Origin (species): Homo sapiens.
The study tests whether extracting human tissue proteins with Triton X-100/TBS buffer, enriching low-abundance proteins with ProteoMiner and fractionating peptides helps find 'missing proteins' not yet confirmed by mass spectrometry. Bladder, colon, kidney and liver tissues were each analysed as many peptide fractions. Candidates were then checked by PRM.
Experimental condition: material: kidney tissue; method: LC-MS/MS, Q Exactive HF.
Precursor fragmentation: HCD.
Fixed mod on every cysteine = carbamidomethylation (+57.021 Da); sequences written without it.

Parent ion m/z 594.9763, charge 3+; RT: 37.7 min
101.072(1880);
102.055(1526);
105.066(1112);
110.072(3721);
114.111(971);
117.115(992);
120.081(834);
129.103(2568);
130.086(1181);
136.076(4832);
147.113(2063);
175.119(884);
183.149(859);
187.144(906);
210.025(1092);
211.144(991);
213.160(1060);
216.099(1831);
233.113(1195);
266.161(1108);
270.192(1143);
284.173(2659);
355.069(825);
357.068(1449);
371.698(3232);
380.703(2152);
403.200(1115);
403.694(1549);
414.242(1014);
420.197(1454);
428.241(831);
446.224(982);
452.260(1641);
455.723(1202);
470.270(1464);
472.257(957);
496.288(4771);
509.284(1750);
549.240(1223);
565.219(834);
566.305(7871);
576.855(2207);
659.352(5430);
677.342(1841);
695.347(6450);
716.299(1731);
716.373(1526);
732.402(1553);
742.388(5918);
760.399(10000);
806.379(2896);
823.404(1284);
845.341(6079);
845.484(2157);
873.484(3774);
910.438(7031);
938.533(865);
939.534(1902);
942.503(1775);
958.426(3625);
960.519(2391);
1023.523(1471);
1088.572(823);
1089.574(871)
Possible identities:
1. RLPEYTLSQEGGPAHK, 0.99
PTMs: none
Mass error: +0.6 ppm
Explained intensity: 75%
Protein match: Interferon-inducible double-stranded RNA-dependent protein kinase activator A (PRKRA, O75569)
Protein positions: 141-156
Protein's organism: Homo sapiens
Precursor neutral mass: 1781.907 Da
Residues the ladder does not order: R1-L2, P3-E4, P13-A14
Interpreted peaks:
101.072(1880) (imm Q);
102.055(1526) (imm E);
105.066(1112) (?);
110.072(3721) (imm H);
114.111(971) (?);
117.115(992) (?);
120.081(834) (?);
129.103(2568) (y1-H2O);
130.086(1181) (y1-NH3);
136.076(4832) (imm Y);
147.113(2063) (y1);
175.119(884) (b3-H2O++);
183.149(859) (int LP-CO);
187.144(906) (?);
210.025(1092) (?);
211.144(991) (int LP);
213.160(1060) (?);
216.099(1831) (int SQ);
233.113(1195) (?);
266.161(1108) (y2-H2O);
270.192(1143) (b2);
284.173(2659) (y2);
355.069(825) (?);
357.068(1449) (?);
371.698(3232) (b6-H2O++);
380.703(2152) (b6++);
403.200(1115) (y8-H2O++);
403.694(1549) (y8-NH3++);
414.242(1014) (?);
420.197(1454) (?);
428.241(831) (b7-H2O++);
446.224(982) (?);
452.260(1641) (y4);
455.723(1202) (y9++);
470.270(1464) (?);
472.257(957) (?);
496.288(4771) (b4);
509.284(1750) (y5);
549.240(1223) (?);
565.219(834) (?);
566.305(7871) (y6);
576.855(2207) (?);
659.352(5430) (b5);
677.342(1841) (y7-H2O);
695.347(6450) (y7);
716.299(1731) (?);
716.373(1526) (?);
732.402(1553) (a6);
742.388(5918) (b6-H2O);
760.399(10000) (b6);
806.379(2896) (y8-NH3);
823.404(1284) (y8);
845.341(6079) (?);
845.484(2157) (a7);
873.484(3774) (b7);
910.438(7031) (y9);
938.533(865) (?);
939.534(1902) (?);
942.503(1775) (b8-H2O);
958.426(3625) (?);
960.519(2391) (b8);
1023.523(1471) (y10);
1088.572(823) (b9);
1089.574(871) (b9 iso1)